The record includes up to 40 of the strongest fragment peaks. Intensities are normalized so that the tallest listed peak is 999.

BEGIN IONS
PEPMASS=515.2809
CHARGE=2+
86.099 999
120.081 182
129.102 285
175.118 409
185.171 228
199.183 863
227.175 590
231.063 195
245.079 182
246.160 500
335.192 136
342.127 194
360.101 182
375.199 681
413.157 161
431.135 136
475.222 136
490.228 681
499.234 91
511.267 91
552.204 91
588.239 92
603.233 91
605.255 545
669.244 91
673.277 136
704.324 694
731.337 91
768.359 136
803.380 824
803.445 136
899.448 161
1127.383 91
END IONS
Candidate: ILVVDDEAR
Probability: 99%
PTMs: none
Mass error: -2.9 ppm
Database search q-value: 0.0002
Protein match: Transcriptional regulatory protein ResD (resD, P35163)
Location: 9-17
Organism: Bacillus subtilis
Precursor neutral mass: 1028.547 Da
Peak assignments:
175.12: y1
246.16: y2
375.20: y3
490.23: y4
605.26: y5
704.32: y6
803.38: y7
227.18: b2
899.45: y8-17
199.18: a2
231.06: int(DD)
245.08: int(DE)
86.10: imm L/I

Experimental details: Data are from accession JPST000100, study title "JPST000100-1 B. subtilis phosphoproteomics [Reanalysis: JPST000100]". Organism of origin: Bacillus subtilis. Experimental condition: extract: phosphopeptide enrichment. Proteins were digested with trypsin. Measured on TripleTOF 5600.